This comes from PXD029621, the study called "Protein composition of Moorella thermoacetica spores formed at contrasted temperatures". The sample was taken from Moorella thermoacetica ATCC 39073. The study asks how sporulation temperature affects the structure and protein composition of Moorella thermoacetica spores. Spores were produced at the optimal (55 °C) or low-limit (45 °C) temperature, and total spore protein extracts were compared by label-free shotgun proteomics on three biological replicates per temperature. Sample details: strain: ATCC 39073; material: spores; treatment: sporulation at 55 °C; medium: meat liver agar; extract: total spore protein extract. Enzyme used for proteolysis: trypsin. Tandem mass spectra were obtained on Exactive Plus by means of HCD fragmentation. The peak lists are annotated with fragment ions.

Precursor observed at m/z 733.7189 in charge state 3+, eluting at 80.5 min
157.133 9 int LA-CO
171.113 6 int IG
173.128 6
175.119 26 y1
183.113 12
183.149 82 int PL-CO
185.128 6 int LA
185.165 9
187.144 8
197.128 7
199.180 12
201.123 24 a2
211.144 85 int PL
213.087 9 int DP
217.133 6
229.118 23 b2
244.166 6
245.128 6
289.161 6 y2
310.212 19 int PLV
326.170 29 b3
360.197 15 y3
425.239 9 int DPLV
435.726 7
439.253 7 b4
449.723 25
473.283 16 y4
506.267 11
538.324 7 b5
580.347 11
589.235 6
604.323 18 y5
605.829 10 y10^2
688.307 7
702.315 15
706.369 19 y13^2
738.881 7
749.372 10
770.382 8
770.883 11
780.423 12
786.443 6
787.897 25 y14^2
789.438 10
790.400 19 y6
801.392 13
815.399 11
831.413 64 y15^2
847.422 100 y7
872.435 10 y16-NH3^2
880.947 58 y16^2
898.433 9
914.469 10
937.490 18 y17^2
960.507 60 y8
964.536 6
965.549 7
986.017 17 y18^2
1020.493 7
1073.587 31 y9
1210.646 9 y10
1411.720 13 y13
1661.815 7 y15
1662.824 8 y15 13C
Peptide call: IDPLVSYGGSHLIGWMLANR (high)
Modified residues: none; Elemental formula: C100H155N27O27S; Matched intensity: 75%; Bond coverage: 16 of 19; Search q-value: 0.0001; Observed mass: 2198.135 Da